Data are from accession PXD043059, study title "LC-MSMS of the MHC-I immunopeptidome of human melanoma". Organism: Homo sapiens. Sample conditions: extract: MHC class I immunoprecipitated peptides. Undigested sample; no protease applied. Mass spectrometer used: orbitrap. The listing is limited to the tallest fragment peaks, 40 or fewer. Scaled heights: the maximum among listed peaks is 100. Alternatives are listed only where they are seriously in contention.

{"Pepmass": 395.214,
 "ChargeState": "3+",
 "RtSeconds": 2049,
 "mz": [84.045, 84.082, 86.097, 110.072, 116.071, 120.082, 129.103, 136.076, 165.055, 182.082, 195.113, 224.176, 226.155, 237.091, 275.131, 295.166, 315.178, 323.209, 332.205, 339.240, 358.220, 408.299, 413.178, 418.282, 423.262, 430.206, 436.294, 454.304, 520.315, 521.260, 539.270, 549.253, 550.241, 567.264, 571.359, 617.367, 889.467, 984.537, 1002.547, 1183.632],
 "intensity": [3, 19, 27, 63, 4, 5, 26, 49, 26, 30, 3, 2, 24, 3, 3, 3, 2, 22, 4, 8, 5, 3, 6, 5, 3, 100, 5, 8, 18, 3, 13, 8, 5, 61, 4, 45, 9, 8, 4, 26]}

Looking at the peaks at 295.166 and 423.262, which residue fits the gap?
Difference 128.096, in line with lysine (K) (residue mass 128.095).

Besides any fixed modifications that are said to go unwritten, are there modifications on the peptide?
Nope.

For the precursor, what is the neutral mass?
Neutral mass = 3 × (m/z − 1.00728) = 1182.620 Da.

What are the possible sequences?
#1 RSADHPPKLY (prob. 0.99)

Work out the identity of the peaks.
182.082: y1 +Y, 295.166: y2 +L, 423.262: y3 +K, 520.315: y4 +P, 617.367: y5 +P, 315.178: b3 +RSA, 430.206: b4 +D, 567.264: b5 +H, 889.467: b8 +PPK, 1002.547: b9 +L, 413.178: b4-NH3, 549.253: b5-H2O, 550.241: b5-NH3, 275.131: b5-H2O++, 984.537: b9-H2O, 539.270: a5, 1183.632: p, 195.113: int PP, 226.155: int PK, 323.209: int PPK, 339.240: int PKL, 436.294: int PPKL, 84.082: immonium K-NH3, 86.097: immonium L/I, 110.072: immonium H, 136.076: immonium Y

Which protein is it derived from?
Cilia- and flagella-associated protein 97 (CFAP97, Q9P2B7), residues 413 to 422.

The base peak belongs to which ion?
m/z 430.206 is b4: the first 4 residues (RSAD), charge 1+.